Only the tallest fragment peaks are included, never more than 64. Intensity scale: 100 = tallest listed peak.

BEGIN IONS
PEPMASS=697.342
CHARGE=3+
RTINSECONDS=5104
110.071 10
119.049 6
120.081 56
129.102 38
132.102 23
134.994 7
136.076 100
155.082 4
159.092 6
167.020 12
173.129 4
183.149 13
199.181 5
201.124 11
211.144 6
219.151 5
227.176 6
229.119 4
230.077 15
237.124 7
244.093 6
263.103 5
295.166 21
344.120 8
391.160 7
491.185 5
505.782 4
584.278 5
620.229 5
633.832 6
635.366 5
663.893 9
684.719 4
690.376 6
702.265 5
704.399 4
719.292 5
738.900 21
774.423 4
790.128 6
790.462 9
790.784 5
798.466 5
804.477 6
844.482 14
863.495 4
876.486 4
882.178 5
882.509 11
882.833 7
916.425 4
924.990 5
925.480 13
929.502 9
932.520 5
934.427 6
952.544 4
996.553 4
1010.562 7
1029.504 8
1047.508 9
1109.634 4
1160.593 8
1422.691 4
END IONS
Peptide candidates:
* DNNFEVKSLIFDQSGTYL - 0.99
Modifications: none
Calculated monoisotopic mass: 2089.0004 Da
Explained intensity: 51%
Protein match: Pre-mRNA-processing factor 19 (PRPF19, Q9UMS4)
Residues: 433-450
Taxon: Homo sapiens
Stretches of unproven order: D1-N2, K7-S8, F11-D12, Q13-T16
Assignments: 132.102 = y1 | 295.166 = y2 | 230.077 = b2 | 344.120 = b3 | 491.185 = b4 | 620.229 = b5 | 719.292 = b6 | 934.427 = b8 | 1047.508 = b9 | 1160.593 = b10 | 1422.691 = b12 | 702.265 = b6-NH3 | 916.425 = b8-H2O | 1029.504 = b9-H2O | 173.129 = internal-SL-CO | 199.181 = internal-LI-CO | 201.124 = internal-SL | 227.176 = internal-LI | 229.119 = internal-EV | 244.093 = internal-DQ | 263.103 = internal-FD | 391.160 = internal-NFE | 120.081 = immonium F | 136.076 = immonium Y

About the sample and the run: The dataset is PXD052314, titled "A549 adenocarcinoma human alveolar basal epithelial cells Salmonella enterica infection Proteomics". The study's record names Escherichia coli and Homo sapiens. The sample: strain: A549; material: cells. The spectra come from peptides that were not subjected to protease digestion. MS instrument: Orbitrap Exploris 480 | fragmentation: HCD.